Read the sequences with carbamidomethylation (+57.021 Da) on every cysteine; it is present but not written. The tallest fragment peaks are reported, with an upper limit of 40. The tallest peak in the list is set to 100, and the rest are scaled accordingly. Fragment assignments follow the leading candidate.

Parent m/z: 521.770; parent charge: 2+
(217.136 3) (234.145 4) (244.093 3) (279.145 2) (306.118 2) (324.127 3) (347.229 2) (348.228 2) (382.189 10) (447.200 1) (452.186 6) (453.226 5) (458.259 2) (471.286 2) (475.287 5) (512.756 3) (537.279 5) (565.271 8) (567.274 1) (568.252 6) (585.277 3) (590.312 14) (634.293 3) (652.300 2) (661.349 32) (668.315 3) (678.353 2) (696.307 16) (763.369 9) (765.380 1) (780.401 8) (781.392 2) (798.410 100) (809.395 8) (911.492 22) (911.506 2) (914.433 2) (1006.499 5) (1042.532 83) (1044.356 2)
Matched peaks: 217.136 [a_2]; 234.145 [y_2]; 244.093 [int. DQ]; 324.127 [int. HAD]; 347.229 [y_3]; 382.189 [b_3]; 452.186 [int. HADQ]; 453.226 [b_4]; 458.259 [y_4-17]; 475.287 [y_4]; 568.252 [b_5]; 590.312 [y_5]; 661.349 [y_6]; 668.315 [a_6]; 696.307 [b_6]; 780.401 [y_7-18]; 798.410 [y_7]; 809.395 [b_7]; 911.492 [y_8]; 1042.532 [precursor]
Sequence: MIHADQLSK (prob. 99%)
Modified residues: none
Calculated mass: 1041.5277 Da
Bonds covered: 7 of 8
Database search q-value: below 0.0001
Species: Akkermansia muciniphila
Precursor neutral mass: 1041.525 Da
Residues whose order the peaks leave open: S8-K9

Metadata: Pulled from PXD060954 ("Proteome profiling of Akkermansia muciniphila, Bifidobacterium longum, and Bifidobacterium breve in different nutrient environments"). Species: Akkermansia muciniphila ATCC BAA-835. Sample details: strain: ATCC BAA-835; treatment: monoculture; medium: BHI base medium; material: cell pellet; time: 24 h. Proteins were digested with trypsin. The spectra were recorded on timsTOF Pro.